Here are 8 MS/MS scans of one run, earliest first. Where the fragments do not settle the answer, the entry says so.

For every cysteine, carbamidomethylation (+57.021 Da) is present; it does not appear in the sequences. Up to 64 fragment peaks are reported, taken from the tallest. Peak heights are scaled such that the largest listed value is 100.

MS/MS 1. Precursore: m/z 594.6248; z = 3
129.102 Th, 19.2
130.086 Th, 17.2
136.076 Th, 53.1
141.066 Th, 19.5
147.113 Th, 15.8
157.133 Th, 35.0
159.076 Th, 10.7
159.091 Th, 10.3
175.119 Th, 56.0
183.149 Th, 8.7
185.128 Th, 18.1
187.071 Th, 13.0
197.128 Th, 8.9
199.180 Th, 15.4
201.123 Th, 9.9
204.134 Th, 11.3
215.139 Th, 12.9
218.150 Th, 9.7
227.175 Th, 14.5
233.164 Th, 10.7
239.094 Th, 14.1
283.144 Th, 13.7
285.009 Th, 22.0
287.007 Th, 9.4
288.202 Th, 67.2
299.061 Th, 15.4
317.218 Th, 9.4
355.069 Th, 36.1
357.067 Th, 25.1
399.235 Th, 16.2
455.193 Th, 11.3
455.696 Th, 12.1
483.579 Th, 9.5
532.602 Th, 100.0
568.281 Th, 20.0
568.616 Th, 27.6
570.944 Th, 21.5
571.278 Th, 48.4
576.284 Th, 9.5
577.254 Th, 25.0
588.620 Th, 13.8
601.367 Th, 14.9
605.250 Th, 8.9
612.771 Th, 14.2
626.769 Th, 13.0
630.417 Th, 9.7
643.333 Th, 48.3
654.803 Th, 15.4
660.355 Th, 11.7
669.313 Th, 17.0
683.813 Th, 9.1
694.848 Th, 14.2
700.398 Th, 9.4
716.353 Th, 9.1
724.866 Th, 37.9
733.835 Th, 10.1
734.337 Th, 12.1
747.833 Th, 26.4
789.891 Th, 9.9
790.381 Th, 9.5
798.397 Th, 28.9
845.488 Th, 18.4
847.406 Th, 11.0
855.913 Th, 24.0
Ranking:
#1 ADFYGFVVPFAIELR plus a calcium ion in place of two protons (+37.947 Da), site not determined [90%]
Assignments: 175.119 is y1, 288.202 is y2, 455.193 is y3, 568.281 is y4, 643.333 is y11 2+, 724.866 is y12 2+, 483.579 is y12 3+, 798.397 is y13 2+, 532.602 is y13 3+, 855.913 is y14 2+, 570.944 is y14 3+, 187.071 is b2, 716.353 is y12-NH3 2+, 789.891 is y13-NH3 2+, 847.406 is y14-NH3 2+, 159.076 is a2, 588.620 is precursor-H2O 3+, 136.076 is imm. Y

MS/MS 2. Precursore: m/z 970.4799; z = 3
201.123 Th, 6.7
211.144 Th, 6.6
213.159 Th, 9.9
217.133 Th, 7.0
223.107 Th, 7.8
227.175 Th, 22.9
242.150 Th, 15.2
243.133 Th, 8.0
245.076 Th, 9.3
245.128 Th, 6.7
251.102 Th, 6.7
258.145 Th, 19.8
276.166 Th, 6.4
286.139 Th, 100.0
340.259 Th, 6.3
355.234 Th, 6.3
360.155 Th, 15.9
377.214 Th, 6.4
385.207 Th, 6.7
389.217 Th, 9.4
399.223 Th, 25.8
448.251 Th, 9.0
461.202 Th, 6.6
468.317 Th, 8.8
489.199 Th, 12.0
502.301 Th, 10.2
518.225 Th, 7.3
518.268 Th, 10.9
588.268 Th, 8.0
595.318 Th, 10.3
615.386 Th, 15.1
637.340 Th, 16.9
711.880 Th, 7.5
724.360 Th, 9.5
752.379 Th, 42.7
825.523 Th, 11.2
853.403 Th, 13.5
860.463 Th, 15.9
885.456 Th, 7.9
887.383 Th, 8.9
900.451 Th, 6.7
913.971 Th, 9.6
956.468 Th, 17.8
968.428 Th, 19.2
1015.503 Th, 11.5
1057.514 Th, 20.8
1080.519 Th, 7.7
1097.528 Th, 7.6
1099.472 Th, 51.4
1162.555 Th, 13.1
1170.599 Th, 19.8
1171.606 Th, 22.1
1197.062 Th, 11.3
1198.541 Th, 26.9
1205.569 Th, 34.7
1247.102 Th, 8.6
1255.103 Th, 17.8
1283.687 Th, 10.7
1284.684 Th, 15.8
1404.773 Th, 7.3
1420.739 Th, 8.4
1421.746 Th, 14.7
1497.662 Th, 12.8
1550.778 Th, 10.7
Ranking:
#1 DGILVSYMSDYLEHLLTGFPHTANGR as its M+3 isotope [90%]
Chemical formula: C130H196N34O40S | Theoretical neutral mass: 2905.4069 Da | Bond coverage: 9 of 25 | Order not fixed by the main ion series: D1-I3, V5-E13, G18-F19, P20-H21, T22-R26
Assignments: 518.268 is y5, 752.379 is y7, 956.468 is y9, 1057.514 is y10, 1170.599 is y11, 1283.687 is y12, 1420.739 is y13, 286.139 is b3, 399.223 is b4, 258.145 is a3, 1171.606 is y11 M+1, 1284.684 is y12 M+1, 1421.746 is y13 M+1

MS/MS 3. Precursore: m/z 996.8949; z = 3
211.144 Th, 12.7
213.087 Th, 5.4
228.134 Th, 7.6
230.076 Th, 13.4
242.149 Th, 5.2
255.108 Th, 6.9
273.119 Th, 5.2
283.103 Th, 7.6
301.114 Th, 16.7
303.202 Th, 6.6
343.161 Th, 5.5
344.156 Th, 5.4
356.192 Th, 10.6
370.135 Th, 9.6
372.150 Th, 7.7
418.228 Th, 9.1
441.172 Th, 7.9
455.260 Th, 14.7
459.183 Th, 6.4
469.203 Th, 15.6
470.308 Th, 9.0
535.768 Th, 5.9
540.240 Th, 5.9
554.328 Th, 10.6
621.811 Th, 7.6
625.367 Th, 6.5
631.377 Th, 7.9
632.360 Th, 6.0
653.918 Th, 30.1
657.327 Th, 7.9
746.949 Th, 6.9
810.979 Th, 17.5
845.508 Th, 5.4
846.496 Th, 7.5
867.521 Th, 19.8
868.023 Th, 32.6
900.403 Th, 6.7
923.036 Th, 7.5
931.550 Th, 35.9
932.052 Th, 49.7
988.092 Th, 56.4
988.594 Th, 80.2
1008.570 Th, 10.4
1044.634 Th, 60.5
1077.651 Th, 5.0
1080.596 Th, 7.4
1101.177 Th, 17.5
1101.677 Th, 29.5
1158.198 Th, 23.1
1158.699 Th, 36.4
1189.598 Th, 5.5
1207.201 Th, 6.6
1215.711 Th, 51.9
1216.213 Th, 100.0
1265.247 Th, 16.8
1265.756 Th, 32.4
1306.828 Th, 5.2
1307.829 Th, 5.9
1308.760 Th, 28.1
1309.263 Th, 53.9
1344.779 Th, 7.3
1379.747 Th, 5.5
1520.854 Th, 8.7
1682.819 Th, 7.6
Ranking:
#1 ADGGASVDNLLLQIQADVLGLAVQRPVVR as its M+1 isotope [99%]
Chemical formula: C130H223N39O41 | Theoretical neutral mass: 2986.6564 Da | Bond coverage: 14 of 28 | Order not fixed by the main ion series: A1-G4, A16-D17, V18-R25, P26-R29
Assignments: 470.308 is y4, 1306.828 is y12, 653.918 is y12 2+, 746.949 is y14 2+, 810.979 is y15 2+, 867.521 is y16 2+, 931.550 is y17 2+, 988.092 is y18 2+, 1044.634 is y19 2+, 1101.177 is y20 2+, 1158.198 is y21 2+, 1215.711 is y22 2+, 1265.247 is y23 2+, 1308.760 is y24 2+, 301.114 is b4, 372.150 is b5, 459.183 is b6, 900.403 is b10, 1077.651 is y10-NH3, 923.036 is y17-NH3 2+, 1207.201 is y22-NH3 2+, 283.103 is b4-H2O, 441.172 is b6-H2O, 540.240 is b7-H2O, 273.119 is a4, 344.156 is a5, 228.134 is int(NL), 230.076 is int(DN), 242.149 is int(LQ), 343.161 is int(DNL), 868.023 is y16 2+ M+1, 932.052 is y17 2+ M+1, 988.594 is y18 2+ M+1, 1101.677 is y20 2+ M+1, 1158.699 is y21 2+ M+1, 1216.213 is y22 2+ M+1, 1265.756 is y23 2+ M+1, 1307.829 is y12 M+1, 1309.263 is y24 2+ M+1

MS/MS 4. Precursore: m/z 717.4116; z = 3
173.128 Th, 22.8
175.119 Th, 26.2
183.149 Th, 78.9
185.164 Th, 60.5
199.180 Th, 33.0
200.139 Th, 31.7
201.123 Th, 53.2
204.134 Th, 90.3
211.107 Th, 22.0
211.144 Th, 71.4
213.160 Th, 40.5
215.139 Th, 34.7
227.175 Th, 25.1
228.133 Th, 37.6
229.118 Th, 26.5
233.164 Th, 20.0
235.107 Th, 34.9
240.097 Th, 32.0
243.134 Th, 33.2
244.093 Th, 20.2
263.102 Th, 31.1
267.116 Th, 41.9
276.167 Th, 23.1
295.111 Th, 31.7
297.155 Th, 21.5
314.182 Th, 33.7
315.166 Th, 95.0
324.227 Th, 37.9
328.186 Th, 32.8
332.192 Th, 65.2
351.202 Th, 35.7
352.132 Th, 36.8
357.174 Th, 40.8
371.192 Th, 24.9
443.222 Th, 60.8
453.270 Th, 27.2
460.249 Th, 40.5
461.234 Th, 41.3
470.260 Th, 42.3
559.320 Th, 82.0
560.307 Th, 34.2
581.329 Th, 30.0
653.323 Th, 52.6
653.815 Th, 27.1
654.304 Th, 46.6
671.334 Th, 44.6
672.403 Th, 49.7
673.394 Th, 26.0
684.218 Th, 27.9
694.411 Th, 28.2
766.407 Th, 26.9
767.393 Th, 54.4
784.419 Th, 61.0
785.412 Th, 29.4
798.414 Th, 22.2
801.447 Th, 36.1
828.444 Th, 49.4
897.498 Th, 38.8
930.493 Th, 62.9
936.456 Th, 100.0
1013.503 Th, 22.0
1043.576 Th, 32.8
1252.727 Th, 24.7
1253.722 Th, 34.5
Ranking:
#1 ISNIQDILPLLEQ[Deamidated]IVQQGK [95%]
Chemical formula: C96H164N24O31 | Theoretical neutral mass: 2149.1994 Da | Bond coverage: 13 of 18 | Order not fixed by the main ion series: I1-S2, I4-D6, P9-L10, G18-K19
Assignments: 204.134 is y2, 332.192 is y3, 460.249 is y4, 559.320 is y5, 672.403 is y6, 801.447 is y7, 930.493 is y8, 1043.576 is y9, 201.123 is b2, 315.166 is b3, 671.334 is b6, 784.419 is b7, 897.498 is b8, 314.182 is y3-H2O, 443.222 is y4-NH3, 297.155 is b3-H2O, 653.323 is b6-H2O, 654.304 is b6-NH3, 766.407 is b7-H2O, 767.393 is b7-NH3, 173.128 is a2, 183.149 is int(LP-CO), 185.164 is int(IV-CO), 199.180 is int(IL-CO), 200.139 is int(NI-CO), 211.144 is int(LP), 213.160 is int(IV), 215.139 is int(LE-CO), 227.175 is int(IL), 228.133 is int(NI), 229.118 is int(DI), 243.134 is int(LE), 244.093 is int(QD), 324.227 is int(ILP), 357.174 is int(IQD), 453.270 is int(PLLE), 470.260 is int(IQDI)

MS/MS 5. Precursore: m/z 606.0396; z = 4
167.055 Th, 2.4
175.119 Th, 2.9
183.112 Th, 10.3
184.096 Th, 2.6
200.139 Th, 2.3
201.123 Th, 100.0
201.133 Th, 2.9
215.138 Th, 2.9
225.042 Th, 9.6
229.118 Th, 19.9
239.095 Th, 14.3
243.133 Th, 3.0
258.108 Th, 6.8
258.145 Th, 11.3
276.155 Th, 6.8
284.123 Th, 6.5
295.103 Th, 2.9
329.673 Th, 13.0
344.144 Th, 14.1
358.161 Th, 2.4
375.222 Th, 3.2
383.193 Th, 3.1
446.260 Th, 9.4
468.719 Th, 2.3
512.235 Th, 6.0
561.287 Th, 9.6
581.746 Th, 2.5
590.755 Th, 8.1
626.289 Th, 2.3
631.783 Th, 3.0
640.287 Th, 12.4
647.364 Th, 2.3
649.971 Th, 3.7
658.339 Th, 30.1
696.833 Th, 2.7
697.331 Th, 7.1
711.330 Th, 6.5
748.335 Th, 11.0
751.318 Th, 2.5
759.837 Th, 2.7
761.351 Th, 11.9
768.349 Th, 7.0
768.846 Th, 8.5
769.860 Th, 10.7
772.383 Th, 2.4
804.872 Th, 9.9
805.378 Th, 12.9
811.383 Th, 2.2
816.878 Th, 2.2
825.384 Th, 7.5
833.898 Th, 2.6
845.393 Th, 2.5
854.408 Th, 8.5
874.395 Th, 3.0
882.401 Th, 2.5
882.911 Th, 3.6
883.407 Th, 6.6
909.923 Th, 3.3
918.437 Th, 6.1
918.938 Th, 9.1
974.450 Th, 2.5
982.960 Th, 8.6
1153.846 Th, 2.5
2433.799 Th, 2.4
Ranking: no reliable match

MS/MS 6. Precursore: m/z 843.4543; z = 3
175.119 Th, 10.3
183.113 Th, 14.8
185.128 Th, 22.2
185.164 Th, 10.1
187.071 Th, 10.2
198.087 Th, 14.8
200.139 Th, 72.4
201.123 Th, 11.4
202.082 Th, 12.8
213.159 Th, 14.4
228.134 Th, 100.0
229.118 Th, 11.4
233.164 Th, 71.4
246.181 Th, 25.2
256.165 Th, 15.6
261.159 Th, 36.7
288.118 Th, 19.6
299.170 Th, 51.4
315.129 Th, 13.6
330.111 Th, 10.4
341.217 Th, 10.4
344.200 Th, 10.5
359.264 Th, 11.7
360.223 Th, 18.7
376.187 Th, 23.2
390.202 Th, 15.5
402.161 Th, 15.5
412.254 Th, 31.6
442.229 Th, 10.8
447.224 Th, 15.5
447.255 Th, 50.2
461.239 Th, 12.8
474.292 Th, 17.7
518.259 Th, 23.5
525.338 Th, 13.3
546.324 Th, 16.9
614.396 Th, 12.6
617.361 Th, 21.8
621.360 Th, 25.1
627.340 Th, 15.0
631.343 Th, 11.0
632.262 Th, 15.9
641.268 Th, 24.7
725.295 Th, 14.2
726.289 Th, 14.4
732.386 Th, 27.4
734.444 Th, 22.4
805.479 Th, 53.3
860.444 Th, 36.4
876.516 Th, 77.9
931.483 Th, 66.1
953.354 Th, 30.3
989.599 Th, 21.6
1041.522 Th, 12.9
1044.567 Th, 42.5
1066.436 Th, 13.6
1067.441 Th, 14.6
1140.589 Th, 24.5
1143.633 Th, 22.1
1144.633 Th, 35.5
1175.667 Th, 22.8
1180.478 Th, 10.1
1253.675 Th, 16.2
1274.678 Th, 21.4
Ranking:
#1 NIALLNSADEVIMVLAQDAVSNVK as its M+1 isotope [99%]
Chemical formula: C109H187N29O37S | Theoretical neutral mass: 2526.3363 Da | Bond coverage: 17 of 23 | Order not fixed by the main ion series: N1-I2, N6-E10, V23-K24
Assignments: 246.181 is y2, 360.223 is y3, 447.255 is y4, 546.324 is y5, 617.361 is y6, 732.386 is y7, 860.444 is y8, 931.483 is y9, 1044.567 is y10, 1143.633 is y11, 1274.678 is y12, 228.134 is b2, 299.170 is b3, 412.254 is b4, 525.338 is b5, 1041.522 is b10, 1140.589 is b11, 1253.675 is b12, 200.139 is a2, 185.128 is int(IA), 185.164 is int(VI-CO), 187.071 is int(AD), 201.123 is int(EV-CO), 202.082 is int(NS), 213.159 is int(VI), 229.118 is int(EV), 315.129 is int(AQD), 341.217 is int(LLN), 344.200 is int(VIM), 1144.633 is y11 M+1

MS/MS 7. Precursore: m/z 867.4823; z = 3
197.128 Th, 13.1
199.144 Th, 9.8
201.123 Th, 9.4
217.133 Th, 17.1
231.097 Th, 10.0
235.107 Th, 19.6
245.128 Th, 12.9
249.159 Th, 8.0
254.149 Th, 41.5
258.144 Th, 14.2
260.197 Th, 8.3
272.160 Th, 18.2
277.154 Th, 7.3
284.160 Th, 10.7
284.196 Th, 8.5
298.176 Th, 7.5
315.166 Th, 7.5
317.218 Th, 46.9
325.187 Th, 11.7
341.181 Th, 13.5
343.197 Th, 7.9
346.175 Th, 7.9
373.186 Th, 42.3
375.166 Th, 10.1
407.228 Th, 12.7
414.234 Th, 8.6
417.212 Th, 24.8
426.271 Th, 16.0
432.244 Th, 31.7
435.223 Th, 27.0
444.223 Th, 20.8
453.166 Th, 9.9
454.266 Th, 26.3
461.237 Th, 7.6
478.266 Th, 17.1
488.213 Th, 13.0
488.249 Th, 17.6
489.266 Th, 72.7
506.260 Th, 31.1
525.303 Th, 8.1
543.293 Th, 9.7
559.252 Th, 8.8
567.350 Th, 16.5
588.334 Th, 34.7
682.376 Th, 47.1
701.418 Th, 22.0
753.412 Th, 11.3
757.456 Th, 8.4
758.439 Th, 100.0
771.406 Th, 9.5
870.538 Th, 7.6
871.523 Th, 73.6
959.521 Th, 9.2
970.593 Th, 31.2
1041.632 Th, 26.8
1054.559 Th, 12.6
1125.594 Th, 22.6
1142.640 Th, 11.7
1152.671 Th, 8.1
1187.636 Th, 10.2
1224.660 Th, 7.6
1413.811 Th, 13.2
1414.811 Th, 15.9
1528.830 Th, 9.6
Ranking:
#1 ASLYAPVSGIIDPFQAVIGLVGN[Deamidated]GLK [99%]
Chemical formula: C121H194N28O35 | Theoretical neutral mass: 2599.4261 Da | Bond coverage: 16 of 25 | Order not fixed by the main ion series: A1-L3, P6-I10, P13-Q15, L25-K26
Assignments: 260.197 is y2, 317.218 is y3, 432.244 is y4, 489.266 is y5, 588.334 is y6, 701.418 is y7, 758.439 is y8, 871.523 is y9, 970.593 is y10, 1041.632 is y11, 1413.811 is y14, 1528.830 is y15, 272.160 is b3, 435.223 is b4, 506.260 is b5, 959.521 is b10, 1187.636 is b12, 414.234 is y4-H2O, 1152.671 is y12-NH3, 254.149 is b3-H2O, 417.212 is b4-H2O, 488.249 is b5-H2O, 771.406 is b8-H2O, 407.228 is a4, 478.266 is a5, 197.128 is int(PV), 201.123 is int(SL), 217.133 is int(PF-CO), 235.107 is int(YA), 245.128 is int(PF), 249.159 is int(LY-CO), 258.144 is int(SGI), 277.154 is int(LY), 284.160 is int(PVS), 284.196 is int(GII), 341.181 is int(PVSG), 373.186 is int(PFQ), 444.223 is int(PFQA), 454.266 is int(PVSGI), 488.213 is int(DPFQ), 543.293 is int(PFQAV), 567.350 is int(PVSGII), 1414.811 is y14 M+1

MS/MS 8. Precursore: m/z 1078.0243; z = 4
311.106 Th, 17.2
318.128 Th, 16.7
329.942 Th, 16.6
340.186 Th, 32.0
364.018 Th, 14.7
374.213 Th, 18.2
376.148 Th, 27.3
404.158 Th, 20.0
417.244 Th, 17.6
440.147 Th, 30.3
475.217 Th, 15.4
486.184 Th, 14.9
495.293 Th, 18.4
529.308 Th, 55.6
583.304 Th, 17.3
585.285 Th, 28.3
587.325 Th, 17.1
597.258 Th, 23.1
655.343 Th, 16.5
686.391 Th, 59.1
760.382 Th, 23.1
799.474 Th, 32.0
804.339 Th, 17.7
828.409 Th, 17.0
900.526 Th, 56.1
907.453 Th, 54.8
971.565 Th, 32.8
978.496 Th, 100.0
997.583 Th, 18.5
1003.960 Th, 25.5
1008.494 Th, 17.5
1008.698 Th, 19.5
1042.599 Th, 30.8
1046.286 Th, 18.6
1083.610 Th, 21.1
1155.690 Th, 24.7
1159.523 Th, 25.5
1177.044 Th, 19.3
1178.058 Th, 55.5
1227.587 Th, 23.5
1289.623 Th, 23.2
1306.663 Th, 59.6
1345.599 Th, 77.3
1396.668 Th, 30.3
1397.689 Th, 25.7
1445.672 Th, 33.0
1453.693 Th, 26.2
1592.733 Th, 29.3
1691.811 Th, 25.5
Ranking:
#1 DYPVLNAGGAM[Oxidation]ALIN[Deamidated]PELVSFIADEVFVGEADEEWPEKR as its M+1 isotope [45%]
#2 DYPVLNAGGAM[Oxidation]ALINPELVSFIADEVFVGEADEEWPEKR as its M+2 isotope [10%]
Assignments under the best match: 529.308 is y4, 1159.523 is y9, 1345.599 is y11, 1177.044 is y20 2+, 1453.693 is y25 2+, 376.148 is b3, 475.217 is b4, 1289.623 is b13

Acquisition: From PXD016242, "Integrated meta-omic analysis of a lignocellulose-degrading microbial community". Conditions of this sample: organism: SEM1b microbial consortium (Ruminiclostridium thermocellum, Coprothermobacter proteolyticus, Methanothermobacter thermautotrophicus and others); material: cells from culture; medium: spruce cellulose medium; time: 18 h. The sample was digested using trypsin. Recorded with HCD fragmentation (instrument: Q Exactive).